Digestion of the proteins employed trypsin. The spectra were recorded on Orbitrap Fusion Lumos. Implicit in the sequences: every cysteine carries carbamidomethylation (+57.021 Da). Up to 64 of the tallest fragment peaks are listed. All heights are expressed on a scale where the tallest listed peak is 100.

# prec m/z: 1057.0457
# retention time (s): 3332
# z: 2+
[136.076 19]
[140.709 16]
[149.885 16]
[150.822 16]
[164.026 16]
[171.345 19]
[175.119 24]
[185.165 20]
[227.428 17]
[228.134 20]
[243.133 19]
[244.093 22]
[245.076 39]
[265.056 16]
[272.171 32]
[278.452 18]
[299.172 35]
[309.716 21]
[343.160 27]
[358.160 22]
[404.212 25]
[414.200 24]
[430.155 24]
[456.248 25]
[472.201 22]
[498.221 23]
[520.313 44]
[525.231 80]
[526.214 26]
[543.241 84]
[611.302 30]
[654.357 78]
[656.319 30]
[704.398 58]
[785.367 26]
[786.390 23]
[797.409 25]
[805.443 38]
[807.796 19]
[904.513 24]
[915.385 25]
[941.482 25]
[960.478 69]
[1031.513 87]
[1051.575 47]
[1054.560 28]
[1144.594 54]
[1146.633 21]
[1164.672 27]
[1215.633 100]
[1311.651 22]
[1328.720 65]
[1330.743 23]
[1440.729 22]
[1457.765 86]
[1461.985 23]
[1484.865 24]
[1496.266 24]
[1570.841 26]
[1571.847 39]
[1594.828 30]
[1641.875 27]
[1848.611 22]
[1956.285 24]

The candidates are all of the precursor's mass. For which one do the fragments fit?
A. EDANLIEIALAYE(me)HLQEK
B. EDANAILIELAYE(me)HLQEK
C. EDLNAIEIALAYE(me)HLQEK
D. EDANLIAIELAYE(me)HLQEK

C, sequence EDLNAIEIALAYE(me)HLQEK.

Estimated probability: 90%
Peak assignments: 136.076 = Y immonium, 228.134 = internal LN, 243.133 = internal IE, 245.076 = b2, 299.172 = internal LNA, 343.160 = internal DLN, 358.160 = b3, 404.212 = y3, 414.200 = internal DLNA, 472.201 = b4, 525.231 = b5-18, 526.214 = b5-17, 543.241 = b5, 654.357 = y5, 656.319 = b6, 785.367 = b7, 797.409 = y6, 960.478 = y7, 1031.513 = y8, 1144.594 = y9, 1215.633 = y10, 1328.720 = y11, 1440.729 = y12-17, 1457.765 = y12, 1570.841 = y13, 1571.847 = y13+i, 1641.875 = y14